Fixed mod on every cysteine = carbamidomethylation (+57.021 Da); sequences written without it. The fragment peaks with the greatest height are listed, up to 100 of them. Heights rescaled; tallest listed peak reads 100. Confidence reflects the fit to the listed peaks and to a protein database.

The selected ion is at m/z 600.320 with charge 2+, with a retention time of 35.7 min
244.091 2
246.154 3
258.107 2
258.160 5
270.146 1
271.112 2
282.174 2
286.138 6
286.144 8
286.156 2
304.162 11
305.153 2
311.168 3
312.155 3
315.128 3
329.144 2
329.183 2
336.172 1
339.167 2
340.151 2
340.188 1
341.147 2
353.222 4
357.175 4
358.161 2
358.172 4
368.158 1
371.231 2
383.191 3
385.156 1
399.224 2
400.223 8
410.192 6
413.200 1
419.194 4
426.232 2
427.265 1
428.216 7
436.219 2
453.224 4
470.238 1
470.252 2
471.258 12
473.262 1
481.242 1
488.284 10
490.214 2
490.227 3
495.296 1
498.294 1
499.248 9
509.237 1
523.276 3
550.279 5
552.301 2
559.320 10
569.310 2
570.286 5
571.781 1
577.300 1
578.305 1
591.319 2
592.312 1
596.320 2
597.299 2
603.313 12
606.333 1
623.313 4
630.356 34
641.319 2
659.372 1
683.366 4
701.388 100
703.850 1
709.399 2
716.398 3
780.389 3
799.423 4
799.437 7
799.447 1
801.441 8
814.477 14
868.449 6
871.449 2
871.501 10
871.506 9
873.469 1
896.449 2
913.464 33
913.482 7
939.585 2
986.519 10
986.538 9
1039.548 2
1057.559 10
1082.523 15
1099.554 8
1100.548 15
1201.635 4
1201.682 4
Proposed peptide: AAADGLAAALEAR
Assignment confidence: 0.99
Competing matches: none in contention
Modifications: none
Formula: C50H86N16O18
Cleavages seen: 9 of 12
From protein: Oligoendopeptidase F (CCNA_03422, A0A0H3CEW3)
Residues: 214-226
Species: Caulobacter vibrioides
Precursor neutral mass: 1198.625 Da
What each peak is: 246.154 y2, 488.284 y4, 559.320 y5, 630.356 y6, 701.388 y7, 814.477 y8, 871.501 y9, 986.519 y10, 1057.559 y11, 329.144 b4, 499.248 b6, 570.286 b7, 641.319 b8, 358.172 y3-NH3, 471.258 y4-NH3, 399.224 y8-NH3(2+), 1039.548 y11-H2O, 368.158 b5-H2O, 481.242 b6-H2O, 623.313 b8-H2O, 591.319 p-H2O(2+), 244.091 int(ADG), 258.107 int(AAD), 286.138 int(DGL), 315.128 int(AADG), 357.175 int(ADGL)

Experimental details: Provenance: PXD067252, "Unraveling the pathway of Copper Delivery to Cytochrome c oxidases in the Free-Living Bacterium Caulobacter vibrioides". Species: Caulobacter vibrioides NA1000. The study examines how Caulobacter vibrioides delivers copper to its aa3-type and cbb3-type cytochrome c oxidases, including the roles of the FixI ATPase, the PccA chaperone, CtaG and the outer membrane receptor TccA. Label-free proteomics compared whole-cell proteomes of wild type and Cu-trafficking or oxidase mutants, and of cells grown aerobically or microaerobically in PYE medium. Enzyme: trypsin. The instrument was timsTOF Pro.